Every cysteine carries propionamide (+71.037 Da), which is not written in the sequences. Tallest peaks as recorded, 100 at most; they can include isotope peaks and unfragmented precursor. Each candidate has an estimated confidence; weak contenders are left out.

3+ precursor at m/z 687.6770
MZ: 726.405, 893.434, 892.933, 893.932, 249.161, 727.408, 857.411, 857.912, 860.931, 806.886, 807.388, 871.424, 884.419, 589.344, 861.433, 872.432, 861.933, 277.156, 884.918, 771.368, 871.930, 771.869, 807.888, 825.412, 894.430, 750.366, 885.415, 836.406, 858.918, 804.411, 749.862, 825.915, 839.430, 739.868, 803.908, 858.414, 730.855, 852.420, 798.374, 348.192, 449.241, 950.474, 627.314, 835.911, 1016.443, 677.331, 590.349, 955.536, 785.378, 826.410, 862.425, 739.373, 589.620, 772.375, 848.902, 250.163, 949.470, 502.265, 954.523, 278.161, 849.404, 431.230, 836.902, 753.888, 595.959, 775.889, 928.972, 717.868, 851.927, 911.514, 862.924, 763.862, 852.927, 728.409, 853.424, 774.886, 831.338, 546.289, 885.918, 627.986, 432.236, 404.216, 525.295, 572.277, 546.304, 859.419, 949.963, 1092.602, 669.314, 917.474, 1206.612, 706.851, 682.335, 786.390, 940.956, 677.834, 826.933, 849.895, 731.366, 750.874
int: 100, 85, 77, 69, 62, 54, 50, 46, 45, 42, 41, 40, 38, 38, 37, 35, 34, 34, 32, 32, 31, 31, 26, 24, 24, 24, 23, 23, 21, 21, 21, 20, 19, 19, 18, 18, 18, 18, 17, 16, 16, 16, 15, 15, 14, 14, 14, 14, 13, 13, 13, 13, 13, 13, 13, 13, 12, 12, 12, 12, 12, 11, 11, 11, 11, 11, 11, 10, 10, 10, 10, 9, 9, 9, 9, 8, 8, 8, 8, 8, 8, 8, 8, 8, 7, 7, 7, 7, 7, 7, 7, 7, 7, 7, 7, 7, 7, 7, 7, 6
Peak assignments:
* 589.344 = y5
* 726.405 = y6
* 954.523 = y8
* 546.289 = y9++
* 1206.612 = y10
* 677.331 = y11++
* 771.368 = y13++
* 806.886 = y14++
* 857.411 = y15++
* 892.933 = y16++
* 949.470 = y17++
* 277.156 = b2
* 348.192 = b3
* 449.241 = b4
* 739.373 = y13-CH4SO++
* 774.886 = y14-CH4SO++
* 798.374 = y14-NH3++
* 825.412 = y15-CH4SO++
* 848.902 = y15-NH3++
* 860.931 = y16-CH4SO++
* 884.419 = y16-NH3++
* 917.474 = y17-CH4SO++
* 940.956 = y17-NH3++
* 431.230 = b4-H2O
* 502.265 = b5-H2O
* 249.161 = a2
* 250.163 = a2 13C
* 278.161 = b2 13C
* 590.349 = y5 13C
* 677.834 = y11++ 13C
* 727.408 = y6 13C
* 728.409 = y6 13C2
* 739.868 = y13-CH4SO++ 13C
* 771.869 = y13++ 13C
* 772.375 = y13++ 13C2
* 807.388 = y14++ 13C
* 807.888 = y14++ 13C2
* 825.915 = y15-CH4SO++ 13C
* 826.410 = y15-CH4SO++ 13C2
* 849.404 = y15-NH3++ 13C
* 857.912 = y15++ 13C
* 858.414 = y15++ 13C2
* 858.918 = y15++ 13C3
* 861.433 = y16-CH4SO++ 13C
* 861.933 = y16-CH4SO++ 13C2
* 884.918 = y16-NH3++ 13C
* 885.415 = y16-NH3++ 13C2
* 885.918 = y16-NH3++ 13C3
* 893.434 = y16++ 13C
* 893.932 = y16++ 13C2
* 894.430 = y16++ 13C3
* 949.963 = y17++ 13C
* 950.474 = y17++ 13C2
Sequence: YLATASTM(ox)DHAR(cit)HGFLPR
P(correct): 90%
Other contenders: none found
Formula: C90H137N27O27S
Explained intensity: 70%
Bonds covered: 11 of 17
Organism: Homo sapiens

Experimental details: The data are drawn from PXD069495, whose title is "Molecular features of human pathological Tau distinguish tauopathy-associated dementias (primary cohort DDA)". The sample was sourced from Homo sapiens. The sample: material: cerebral cortex; clinical group: chronic traumatic encephalopathy; extract: sarkosyl-insoluble fraction. Proteins were subjected to digestion with trypsin. The mass spectrometer was timsTOF Pro.